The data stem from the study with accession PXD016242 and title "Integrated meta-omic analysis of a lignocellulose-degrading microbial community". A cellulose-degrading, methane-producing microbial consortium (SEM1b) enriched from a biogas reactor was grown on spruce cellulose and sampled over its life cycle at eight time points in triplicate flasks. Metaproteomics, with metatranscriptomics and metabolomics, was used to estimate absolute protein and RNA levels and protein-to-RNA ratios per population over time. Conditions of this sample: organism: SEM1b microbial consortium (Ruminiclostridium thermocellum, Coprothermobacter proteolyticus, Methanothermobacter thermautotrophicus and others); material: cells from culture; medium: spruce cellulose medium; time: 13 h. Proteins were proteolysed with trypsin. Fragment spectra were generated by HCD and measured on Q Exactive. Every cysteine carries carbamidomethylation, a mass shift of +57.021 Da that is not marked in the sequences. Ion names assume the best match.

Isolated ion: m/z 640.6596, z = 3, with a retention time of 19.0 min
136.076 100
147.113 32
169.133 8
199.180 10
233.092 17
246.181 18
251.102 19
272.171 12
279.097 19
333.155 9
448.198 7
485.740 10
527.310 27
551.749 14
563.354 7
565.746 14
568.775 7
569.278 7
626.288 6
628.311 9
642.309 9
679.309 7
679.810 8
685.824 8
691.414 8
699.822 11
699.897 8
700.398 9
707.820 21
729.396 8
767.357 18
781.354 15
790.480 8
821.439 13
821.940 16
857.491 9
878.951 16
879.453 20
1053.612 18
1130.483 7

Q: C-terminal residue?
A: Lysine, i.e. K.

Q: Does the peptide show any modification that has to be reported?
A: None to report.

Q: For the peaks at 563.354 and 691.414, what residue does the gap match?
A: Gap of 128.060 observed, consistent with residue mass 128.059 for glutamine (Q).

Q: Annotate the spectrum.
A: 136.076 -> immonium Y; 147.113 -> y1; 246.181 -> y2; 251.102 -> a2; 279.097 -> b2; 333.155 -> int(QGF); 563.354 -> y5; 565.746 -> b9 2+; 679.309 -> b11 2+; 679.810 -> b11 2+ iso1; 691.414 -> y6; 699.897 -> y12 2+; 700.398 -> y12 2+ iso1; 707.820 -> b12 2+; 781.354 -> b13 2+; 790.480 -> y7; 821.439 -> y14 2+; 821.940 -> y14 2+ iso1; 878.951 -> y15 2+; 879.453 -> y15 2+ iso1; 1130.483 -> b9

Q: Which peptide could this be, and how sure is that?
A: YDNESDRIHVQGFIVK
Conf.: almost certain, 99%

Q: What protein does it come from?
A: Carbamoyl phosphate synthase small chain (carA, A3DGK9, Acetivibrio thermocellus), residues 66 to 81.